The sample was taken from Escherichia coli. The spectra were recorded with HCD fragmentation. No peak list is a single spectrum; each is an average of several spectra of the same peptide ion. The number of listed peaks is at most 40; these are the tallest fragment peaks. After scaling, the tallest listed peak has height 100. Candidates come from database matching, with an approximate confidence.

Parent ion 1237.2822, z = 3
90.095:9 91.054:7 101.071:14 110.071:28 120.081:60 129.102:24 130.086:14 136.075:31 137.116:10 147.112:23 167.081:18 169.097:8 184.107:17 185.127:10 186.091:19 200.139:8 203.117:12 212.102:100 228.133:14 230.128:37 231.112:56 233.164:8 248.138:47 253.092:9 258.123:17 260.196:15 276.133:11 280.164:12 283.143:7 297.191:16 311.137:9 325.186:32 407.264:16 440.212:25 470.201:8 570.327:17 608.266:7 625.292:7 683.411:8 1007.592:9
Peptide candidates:
#1 QFPNIDNAYM[Oxidation]ELGTNRADAVLHDTPNILYFIK 0.60
Matched peaks: a_1 (101.07) | imm. H (110.07) | imm. F (120.08) | y_1-H2O (129.10) | y_1-NH3 (130.09) | imm. Y (136.08) | y_1 (147.11) | a_2 (248.14) | b_2-H2O (258.12) | y_2 (260.20) | b_2 (276.13) | int(PNI) (325.19) | y_3 (407.26) | int(PNID) (440.21) | b_4-NH3 (470.20) | y_4 (570.33) | int(PNIDNA) (625.29) | y_5 (683.41) | y_8 (1007.59)